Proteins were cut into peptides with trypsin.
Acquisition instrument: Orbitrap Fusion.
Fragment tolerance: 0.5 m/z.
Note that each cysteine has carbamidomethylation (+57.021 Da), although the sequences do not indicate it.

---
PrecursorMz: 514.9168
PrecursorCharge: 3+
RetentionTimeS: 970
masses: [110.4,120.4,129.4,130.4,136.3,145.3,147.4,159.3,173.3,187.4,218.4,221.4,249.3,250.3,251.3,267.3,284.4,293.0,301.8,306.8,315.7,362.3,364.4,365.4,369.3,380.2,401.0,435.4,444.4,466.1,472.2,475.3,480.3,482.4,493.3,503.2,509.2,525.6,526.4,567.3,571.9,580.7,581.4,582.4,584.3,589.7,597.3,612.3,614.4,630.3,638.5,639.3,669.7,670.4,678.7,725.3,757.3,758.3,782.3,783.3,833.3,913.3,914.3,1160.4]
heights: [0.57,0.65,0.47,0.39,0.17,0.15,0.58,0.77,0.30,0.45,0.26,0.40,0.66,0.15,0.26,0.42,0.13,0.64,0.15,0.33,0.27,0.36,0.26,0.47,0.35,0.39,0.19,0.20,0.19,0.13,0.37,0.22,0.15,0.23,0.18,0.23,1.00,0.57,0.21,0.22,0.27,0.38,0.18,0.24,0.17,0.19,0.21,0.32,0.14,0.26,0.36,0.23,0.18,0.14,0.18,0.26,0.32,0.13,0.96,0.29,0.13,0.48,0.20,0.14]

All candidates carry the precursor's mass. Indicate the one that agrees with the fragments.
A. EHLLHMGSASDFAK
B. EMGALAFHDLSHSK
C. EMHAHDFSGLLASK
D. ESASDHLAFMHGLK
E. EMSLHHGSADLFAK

(A)
Count of matched b and y ions: 18 for A, 1 for B, 1 for C, 5 for D and 5 for E.

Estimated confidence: confident, 99%
Interpreted peaks:
mz,ion
110.4,Imm-H
120.4,Imm-F
147.4,y(1)
218.4,y(2)
267.3,b(2)
284.4,y(5)²⁺
315.7,b(5)²⁺
362.3,b(3)-H2O
365.4,y(3)
380.2,b(3)
401.0,b(7)-H2O²⁺
444.4,b(8)-H2O²⁺
472.2,y(13)³⁺
475.3,b(4)-H2O
480.3,y(4)
493.3,b(4)
509.2,p-H2O³⁺
525.6,y(10)²⁺
567.3,y(5)
582.4,y(11)²⁺
589.7,b(11)²⁺
638.5,y(6)
725.3,y(7)
782.3,y(8)
783.3,y(8)+i
913.3,y(9)
914.3,y(9)+i